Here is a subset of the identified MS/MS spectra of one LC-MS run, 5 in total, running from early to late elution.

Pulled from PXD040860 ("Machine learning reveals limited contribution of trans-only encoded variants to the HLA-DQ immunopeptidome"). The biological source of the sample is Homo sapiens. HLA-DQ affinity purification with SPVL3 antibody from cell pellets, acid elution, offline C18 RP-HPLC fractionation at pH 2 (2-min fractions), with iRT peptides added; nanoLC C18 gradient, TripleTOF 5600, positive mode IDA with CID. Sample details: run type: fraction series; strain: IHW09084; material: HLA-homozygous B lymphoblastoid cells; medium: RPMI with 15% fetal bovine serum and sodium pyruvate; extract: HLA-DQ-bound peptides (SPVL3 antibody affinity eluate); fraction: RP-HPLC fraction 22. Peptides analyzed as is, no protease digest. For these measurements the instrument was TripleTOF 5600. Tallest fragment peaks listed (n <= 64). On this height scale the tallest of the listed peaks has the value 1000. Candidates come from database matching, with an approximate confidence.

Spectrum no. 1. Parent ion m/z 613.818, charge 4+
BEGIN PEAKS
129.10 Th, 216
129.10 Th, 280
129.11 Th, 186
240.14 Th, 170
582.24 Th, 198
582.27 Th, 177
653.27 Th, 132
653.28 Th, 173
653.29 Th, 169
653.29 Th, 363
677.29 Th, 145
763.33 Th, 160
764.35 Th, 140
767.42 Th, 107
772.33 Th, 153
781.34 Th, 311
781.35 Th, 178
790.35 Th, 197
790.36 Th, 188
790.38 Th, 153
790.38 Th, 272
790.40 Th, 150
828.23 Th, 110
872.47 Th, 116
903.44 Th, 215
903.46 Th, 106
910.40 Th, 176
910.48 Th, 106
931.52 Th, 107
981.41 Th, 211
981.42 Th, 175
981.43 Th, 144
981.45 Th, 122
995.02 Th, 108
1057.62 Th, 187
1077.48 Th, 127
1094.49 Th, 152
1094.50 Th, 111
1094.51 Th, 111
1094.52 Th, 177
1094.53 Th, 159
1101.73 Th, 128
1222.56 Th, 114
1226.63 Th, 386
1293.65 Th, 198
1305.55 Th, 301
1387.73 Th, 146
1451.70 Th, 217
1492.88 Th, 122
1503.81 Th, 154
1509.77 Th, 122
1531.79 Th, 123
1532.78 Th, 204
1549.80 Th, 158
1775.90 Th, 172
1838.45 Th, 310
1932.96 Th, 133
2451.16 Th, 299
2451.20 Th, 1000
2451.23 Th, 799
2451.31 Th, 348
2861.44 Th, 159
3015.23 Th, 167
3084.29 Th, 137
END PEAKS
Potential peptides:
1. (+42.01)-M(+15.99)EKTELIQKAKLAEQAERYD - fairly confident
Modifications: acetylation on the N-terminus and oxidation on M1 | Bonds covered: 9 of 19 | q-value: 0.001 | Order taken from the database: M1-E5, Q8-K9, A10-K11, A16-D20
Fragment matches:
mz,ion
1226.63,precursor^2
903.44,b7
1532.78,y13-NH3
1293.65,y11
790.36,b6
781.35,y6
910.40,y7
653.29,y5
763.33,y6-H2O
1549.80,y13
677.29,b5
981.43,y8
1077.48,y9-NH3
1531.79,y13-H2O
1094.51,y9
995.02,y17-NH3^2

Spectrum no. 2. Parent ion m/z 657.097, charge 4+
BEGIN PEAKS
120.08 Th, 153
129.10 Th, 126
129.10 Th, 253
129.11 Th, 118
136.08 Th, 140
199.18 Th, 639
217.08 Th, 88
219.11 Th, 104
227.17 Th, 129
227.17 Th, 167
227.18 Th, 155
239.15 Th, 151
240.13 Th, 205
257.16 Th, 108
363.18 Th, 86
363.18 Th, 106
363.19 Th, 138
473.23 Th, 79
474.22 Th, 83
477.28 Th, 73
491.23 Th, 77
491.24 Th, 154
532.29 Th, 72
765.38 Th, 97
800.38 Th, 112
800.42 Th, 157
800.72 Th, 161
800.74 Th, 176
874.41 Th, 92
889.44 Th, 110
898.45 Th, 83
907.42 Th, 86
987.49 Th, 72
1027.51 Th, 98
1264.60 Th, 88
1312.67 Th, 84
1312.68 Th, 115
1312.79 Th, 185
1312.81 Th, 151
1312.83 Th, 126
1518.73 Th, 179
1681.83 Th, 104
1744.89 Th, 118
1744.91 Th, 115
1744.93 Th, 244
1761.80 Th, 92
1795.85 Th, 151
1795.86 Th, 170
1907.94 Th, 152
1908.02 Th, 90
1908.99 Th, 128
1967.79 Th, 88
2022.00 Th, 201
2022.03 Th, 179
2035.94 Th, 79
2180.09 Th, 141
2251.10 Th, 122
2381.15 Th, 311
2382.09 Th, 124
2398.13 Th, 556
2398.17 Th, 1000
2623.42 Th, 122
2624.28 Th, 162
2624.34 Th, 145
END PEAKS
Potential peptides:
1. LIFAGKQLEDGRTLSDYNIQKES - fairly confident
Modifications: none | Bonds covered: 6 of 22 | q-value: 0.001 | Order taken from the database: F3-D16, K21-S23
Fragment matches:
mz,ion
199.18,a2
2381.15,y21-H2O
1744.93,b16
2022.03,b18
227.17,b2
491.24,y4
120.08,imm. F
257.16,internal AGK
363.18,y3
1908.02,b17
217.08,y2-H2O
474.22,y4-NH3
473.23,y4-H2O

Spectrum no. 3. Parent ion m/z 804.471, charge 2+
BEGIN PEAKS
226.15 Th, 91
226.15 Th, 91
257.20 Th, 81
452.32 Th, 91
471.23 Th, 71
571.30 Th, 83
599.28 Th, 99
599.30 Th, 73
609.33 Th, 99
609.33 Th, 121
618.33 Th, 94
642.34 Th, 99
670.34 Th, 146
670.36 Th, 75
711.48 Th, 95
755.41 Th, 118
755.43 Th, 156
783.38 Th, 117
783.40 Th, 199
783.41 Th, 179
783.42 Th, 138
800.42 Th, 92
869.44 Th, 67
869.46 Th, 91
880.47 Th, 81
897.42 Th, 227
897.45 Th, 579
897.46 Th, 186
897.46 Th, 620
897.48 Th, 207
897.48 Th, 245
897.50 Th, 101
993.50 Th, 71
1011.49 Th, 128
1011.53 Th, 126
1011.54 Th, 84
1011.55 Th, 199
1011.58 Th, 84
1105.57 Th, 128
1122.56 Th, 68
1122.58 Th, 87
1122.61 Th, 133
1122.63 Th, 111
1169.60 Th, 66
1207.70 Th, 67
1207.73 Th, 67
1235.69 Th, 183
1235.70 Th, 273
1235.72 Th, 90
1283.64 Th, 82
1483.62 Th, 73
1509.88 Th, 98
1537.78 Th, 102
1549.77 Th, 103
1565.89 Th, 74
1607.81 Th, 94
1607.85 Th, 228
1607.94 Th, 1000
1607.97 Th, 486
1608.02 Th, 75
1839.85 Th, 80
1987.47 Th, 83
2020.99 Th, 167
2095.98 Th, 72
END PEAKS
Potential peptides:
1. REANQAINPKLLQL - fairly confident
Modifications: none | Bonds covered: 7 of 13 | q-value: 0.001 | Order taken from the database: R1-N4, P9-K10, L12-L14
Fragment matches:
mz,ion
1607.94,precursor
897.46,b8
1235.69,b11
783.41,b7
670.34,b6
1122.61,b10
1105.57,b10-NH3
609.33,b11-H2O^2
642.34,a6
711.48,y6
869.46,a8
571.30,a5
599.30,b5
471.23,b4
1207.70,a11

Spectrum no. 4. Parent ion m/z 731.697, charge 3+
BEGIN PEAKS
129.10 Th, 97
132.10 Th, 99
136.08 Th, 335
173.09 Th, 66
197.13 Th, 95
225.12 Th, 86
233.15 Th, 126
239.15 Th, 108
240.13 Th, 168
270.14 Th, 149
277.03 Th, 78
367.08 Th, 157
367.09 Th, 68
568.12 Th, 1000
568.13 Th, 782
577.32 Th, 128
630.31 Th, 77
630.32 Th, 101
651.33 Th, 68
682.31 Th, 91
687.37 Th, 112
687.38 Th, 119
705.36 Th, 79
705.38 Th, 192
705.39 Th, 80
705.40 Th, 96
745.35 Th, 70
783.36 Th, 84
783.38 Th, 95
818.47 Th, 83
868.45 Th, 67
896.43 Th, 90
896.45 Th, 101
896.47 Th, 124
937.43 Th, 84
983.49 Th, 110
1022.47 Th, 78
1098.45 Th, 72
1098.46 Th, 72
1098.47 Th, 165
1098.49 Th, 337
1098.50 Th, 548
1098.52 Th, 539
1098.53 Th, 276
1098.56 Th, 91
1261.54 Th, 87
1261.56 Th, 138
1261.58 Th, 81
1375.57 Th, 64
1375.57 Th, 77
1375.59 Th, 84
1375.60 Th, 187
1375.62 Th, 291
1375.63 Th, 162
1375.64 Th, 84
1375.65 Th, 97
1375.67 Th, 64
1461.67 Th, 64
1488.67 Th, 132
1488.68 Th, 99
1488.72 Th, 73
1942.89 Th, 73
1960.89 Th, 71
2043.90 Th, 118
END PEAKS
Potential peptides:
1. (-17.03)-QLEDGRTLSDYNIQKESTL - confident
Modifications: cyclisation to pyroglutamate on the N-terminus | Bonds covered: 13 of 18 | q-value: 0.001 | Order taken from the database: Q1-L2, E3-R6, K15-E16
Fragment matches:
mz,ion
1098.50,b10
136.08,imm. Y
1375.62,b12
705.38,y6
1261.56,b11
577.32,y5
233.15,y2
687.37,y6-H2O
983.49,b9
896.45,b8
132.10,y1
197.13,a2
682.31,b6
225.12,b2
937.43,b16^2
783.36,b7
818.47,y7
1022.47,b18-H2O^2
1488.72,b13
1942.89,b17-H2O
1960.89,b17
868.45,a8

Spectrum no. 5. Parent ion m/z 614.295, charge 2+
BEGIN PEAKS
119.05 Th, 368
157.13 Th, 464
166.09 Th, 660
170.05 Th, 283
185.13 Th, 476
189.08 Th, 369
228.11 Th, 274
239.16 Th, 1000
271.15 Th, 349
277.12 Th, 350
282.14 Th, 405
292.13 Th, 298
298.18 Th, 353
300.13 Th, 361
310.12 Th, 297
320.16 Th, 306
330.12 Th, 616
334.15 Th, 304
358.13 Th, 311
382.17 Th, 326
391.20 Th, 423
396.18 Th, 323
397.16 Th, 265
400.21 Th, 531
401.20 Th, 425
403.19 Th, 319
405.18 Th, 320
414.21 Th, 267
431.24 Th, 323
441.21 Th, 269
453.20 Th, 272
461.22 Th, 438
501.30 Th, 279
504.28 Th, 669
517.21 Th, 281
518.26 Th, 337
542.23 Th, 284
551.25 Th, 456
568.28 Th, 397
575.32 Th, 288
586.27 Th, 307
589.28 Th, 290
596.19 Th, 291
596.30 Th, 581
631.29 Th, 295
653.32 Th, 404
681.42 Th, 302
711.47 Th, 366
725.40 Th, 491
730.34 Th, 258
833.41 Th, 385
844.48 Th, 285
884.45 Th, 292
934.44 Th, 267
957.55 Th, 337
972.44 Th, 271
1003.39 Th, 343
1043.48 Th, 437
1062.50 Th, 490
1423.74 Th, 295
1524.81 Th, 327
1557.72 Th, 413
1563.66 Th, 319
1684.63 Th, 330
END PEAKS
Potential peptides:
1. IAVGYVDDTQF - fairly confident
Modifications: none | Bonds covered: 5 of 10 | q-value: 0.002 | Order taken from the database: I1-A2, V3-Y5, V6-D8
Fragment matches:
mz,ion
504.28,b5
1062.50,b10
185.13,b2
157.13,a2
1043.48,y9
833.41,b8
277.12,y2-NH3
934.44,b9